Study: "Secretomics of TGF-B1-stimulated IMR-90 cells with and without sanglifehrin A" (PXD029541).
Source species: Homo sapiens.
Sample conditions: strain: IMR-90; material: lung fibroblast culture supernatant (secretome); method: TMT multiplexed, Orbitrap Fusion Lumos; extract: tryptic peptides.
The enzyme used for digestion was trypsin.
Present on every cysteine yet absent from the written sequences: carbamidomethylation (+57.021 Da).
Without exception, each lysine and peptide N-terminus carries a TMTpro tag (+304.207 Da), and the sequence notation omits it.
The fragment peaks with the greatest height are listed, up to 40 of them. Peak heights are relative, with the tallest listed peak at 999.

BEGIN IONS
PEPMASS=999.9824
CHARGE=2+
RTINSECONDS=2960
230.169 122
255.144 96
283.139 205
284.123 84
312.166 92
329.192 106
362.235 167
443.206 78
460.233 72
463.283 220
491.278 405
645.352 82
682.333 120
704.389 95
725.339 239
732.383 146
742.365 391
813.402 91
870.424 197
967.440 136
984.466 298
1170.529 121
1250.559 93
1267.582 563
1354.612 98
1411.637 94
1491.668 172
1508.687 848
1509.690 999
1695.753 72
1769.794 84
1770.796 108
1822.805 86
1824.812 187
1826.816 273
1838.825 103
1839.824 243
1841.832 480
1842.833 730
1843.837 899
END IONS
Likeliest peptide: GEPGSPGENGAPGQMGPR
Probability: 0.99
Modified residues: only the fixed ones; From protein: Collagen alpha-1(I) chain (COL1A1, P02452); Residues: 287-304; Protein's organism: Homo sapiens; Observed mass: 1997.950 Da; Residues the ladder does not order: G7-E8, P12-Q14, G16-R18
Matched peaks:
1509.690: y(16) isotope
1508.687: y(16)
1267.582: y(13)
491.278: b(2)
742.365: y(7)
984.466: y(10)
725.339: y(7)-NH3
463.283: a(2)
283.139: int PGQ
870.424: y(9)
1491.668: y(16)-NH3
362.235: b(1)
732.383: b(5)
967.440: y(10)-NH3
1170.529: y(12)
329.192: y(3)
1354.612: y(14)
255.144: y(2)-NH3
704.389: a(5)
1411.637: y(15)
1250.559: y(13)-NH3
312.166: y(3)-NH3
813.402: y(8)
284.123: int EPG
645.352: b(4)
443.206: y(4)-NH3
460.233: y(4)